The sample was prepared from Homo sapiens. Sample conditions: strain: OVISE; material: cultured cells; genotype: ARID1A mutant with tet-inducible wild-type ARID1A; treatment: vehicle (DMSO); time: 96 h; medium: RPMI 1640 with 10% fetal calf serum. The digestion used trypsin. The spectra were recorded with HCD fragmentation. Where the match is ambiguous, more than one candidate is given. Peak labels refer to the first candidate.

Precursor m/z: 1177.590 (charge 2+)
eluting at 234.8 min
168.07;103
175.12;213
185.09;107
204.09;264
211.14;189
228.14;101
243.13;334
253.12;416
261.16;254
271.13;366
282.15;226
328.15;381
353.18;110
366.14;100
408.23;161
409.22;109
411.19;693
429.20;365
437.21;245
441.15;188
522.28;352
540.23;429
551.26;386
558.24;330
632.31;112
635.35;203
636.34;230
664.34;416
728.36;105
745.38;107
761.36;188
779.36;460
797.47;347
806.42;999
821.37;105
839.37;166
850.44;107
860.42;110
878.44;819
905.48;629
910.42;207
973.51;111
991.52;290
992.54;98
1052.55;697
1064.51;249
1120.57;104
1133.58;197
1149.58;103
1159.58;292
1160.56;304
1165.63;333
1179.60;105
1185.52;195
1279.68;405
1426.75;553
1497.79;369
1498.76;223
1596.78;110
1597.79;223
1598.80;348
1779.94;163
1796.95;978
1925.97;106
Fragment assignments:
mz,ion
261.16,y2 +NK
408.23,y3 +F
522.28,y4 +N
635.35,y5 +L
806.42,y7 +GN
905.48,y8 +V
1052.55,y9 +F
1165.63,y10 +L
1279.68,y11 +N
1426.75,y12 +F
1497.79,y13 +A
1598.80,y14 +T
850.44,y15 2+ +T
1796.95,y16 +P
1925.97,y17 +E
271.13,b2 +[+42.0106]-VE
328.15,b3 +G
429.20,b4 +T
558.24,b5 +E
253.12,b2-H2O
411.19,b4-H2O
540.23,b5-H2O
839.37,b8-H2O
910.42,b9-H2O
243.13,a2
228.14,NL internal
632.31,PTTAFN internal
Candidate: [+42.0106]-VEGTEPTTAFNLFVGNLNFNK
Confidence: 99%
Chemical formula: C107H160N26O34
Calculated mass: 2353.1590 Da
Share of listed intensity explained: 57%
Observed mass: 2353.165 Da
Order not shown by the fragments: V1-E2, G15-N16, N20-K21